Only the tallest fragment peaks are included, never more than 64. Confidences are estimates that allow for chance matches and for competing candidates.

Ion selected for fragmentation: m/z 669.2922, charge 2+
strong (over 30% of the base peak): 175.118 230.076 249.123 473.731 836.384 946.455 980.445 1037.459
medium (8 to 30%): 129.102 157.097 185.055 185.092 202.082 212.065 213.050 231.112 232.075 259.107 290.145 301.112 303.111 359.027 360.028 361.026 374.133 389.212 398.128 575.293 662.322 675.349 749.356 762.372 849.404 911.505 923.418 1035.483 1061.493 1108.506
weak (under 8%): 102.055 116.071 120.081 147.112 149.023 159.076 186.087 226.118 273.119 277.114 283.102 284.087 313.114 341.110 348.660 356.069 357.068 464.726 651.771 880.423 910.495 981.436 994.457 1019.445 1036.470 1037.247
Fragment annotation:
y1 175.118
internal NA 186.087
a2 202.082
b2-18 212.065
b2-17 213.050
b2 230.076
a3 273.119
b3-18 283.102
b3-17 284.087
y2 290.145
b3 301.112
b4-17 341.110
y3 389.212
b5-17 398.128
y4 575.293
y5 662.322
y6 749.356
y7 836.384
y8 923.418
y9 980.445
y10-18 1019.445
y10 1037.459
y11 1108.506
Proposed sequence: DNAGGSSSSWVDR - very high
Chemical formula: C53H80N18O23 | Error: +4.1 ppm | Matched intensity: 48% | Observed mass: 1336.570 Da | Residues whose order the peaks leave open: D1-N2

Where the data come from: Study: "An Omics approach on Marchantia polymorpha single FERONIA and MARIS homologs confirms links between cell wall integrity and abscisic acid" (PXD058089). Origin (species): Marchantia polymorpha. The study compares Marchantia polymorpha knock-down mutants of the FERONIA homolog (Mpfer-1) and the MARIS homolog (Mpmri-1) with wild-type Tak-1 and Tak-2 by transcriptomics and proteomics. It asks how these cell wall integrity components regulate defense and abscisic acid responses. The sample: run type: fraction series; material: thallus with rhizoids; pooled conditions: Tak-1, Tak-2, Mpfer-1, Mpmri-1; extract: strong cation exchange fractionation; fraction: SCX fraction 5. For digestion, trypsin was used. Tandem mass spectra were obtained on Q Exactive Plus by means of HCD fragmentation.